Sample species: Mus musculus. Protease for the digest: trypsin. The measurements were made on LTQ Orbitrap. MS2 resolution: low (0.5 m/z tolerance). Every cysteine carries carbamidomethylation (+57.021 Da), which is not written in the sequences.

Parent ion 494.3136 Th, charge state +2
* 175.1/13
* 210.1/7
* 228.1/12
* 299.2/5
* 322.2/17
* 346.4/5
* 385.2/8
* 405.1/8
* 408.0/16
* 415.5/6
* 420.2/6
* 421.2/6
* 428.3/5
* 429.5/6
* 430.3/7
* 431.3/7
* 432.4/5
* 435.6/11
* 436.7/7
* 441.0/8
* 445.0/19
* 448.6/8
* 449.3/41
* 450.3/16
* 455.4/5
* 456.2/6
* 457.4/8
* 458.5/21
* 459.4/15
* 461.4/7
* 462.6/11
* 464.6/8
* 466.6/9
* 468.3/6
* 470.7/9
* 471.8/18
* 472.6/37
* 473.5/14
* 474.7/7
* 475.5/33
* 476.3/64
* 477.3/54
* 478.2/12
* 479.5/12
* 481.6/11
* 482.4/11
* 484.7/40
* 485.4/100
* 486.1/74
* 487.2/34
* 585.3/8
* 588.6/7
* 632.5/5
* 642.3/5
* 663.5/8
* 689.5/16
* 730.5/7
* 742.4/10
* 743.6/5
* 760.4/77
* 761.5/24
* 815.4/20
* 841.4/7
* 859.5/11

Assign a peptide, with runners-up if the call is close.
VKATLEKAK
Match probability: 0.99

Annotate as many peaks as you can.
210.1 b2-H2O, 228.1 b2, 299.2 b3, 346.4 y3, 445.0 y8(2+), 457.4 y4-H2O, 475.5 y4, 485.4 precursor-H2O(2+), 588.6 y5, 642.3 b6, 689.5 y6, 742.4 y7-H2O or a7, 760.4 y7, 761.5 y7 iso1, 841.4 b8

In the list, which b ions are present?
b2, b3, b6 and b8.

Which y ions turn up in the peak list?
y3, y4, y5, y6, y7 and y8.

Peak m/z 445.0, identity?
It is y8(2+) at m/z 445.0: the last 8 residues (KATLEKAK), charge 2+.